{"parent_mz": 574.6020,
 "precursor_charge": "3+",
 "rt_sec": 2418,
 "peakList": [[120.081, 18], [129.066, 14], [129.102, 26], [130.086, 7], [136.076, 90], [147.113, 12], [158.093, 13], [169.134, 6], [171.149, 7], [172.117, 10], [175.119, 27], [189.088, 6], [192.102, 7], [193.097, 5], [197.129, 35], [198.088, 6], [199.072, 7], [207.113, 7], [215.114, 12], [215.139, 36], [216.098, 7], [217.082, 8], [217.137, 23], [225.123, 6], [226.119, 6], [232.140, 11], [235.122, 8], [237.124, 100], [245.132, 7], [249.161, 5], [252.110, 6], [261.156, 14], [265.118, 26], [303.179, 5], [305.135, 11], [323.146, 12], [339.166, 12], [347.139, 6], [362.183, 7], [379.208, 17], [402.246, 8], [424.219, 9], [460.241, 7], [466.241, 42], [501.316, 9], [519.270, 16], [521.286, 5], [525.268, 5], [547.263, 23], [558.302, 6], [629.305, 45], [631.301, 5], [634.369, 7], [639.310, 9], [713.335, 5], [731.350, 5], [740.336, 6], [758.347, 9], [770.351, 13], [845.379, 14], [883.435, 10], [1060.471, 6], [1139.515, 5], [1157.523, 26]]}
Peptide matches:
  EINAHPSQSEYSFGR (confidence 99%)
Formula: C74H108N22O26
Theoretical neutral mass: 1720.7805 Da
Share of listed intensity explained: 50%
Backbone bonds with an ion: 10 of 14
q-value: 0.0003
Taxon: Treponema denticola
Order not shown by the fragments: E1-I2, N3-H5, S7-Q8
Marked peaks: 175.119 -> y1, 232.140 -> y2, 379.208 -> y3, 466.241 -> y4, 629.305 -> y5, 758.347 -> y6, 845.379 -> y7, 1060.471 -> y9, 1157.523 -> y10, 740.336 -> y13^2, 158.093 -> y1-NH3, 215.114 -> y2-NH3, 362.183 -> y3-NH3, 1139.515 -> y10-H2O, 225.123 -> b2-H2O, 339.166 -> b3-H2O, 547.263 -> b5-H2O, 731.350 -> b7-H2O, 215.139 -> a2, 189.088 -> int SE-CO, 198.088 -> int SQ-H2O, 199.072 -> int SE-H2O, 216.098 -> int SQ, 217.082 -> int SE, 323.146 -> int NAH, 120.081 -> immonium F, 136.076 -> immonium Y

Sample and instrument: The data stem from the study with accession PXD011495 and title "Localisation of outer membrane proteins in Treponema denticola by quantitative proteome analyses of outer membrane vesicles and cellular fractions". Biological source: Treponema denticola ATCC 35405. Experimental condition: strain: ATCC 35405. Protein cleavage by trypsin. MS/MS on Q Exactive, fragmentation by HCD.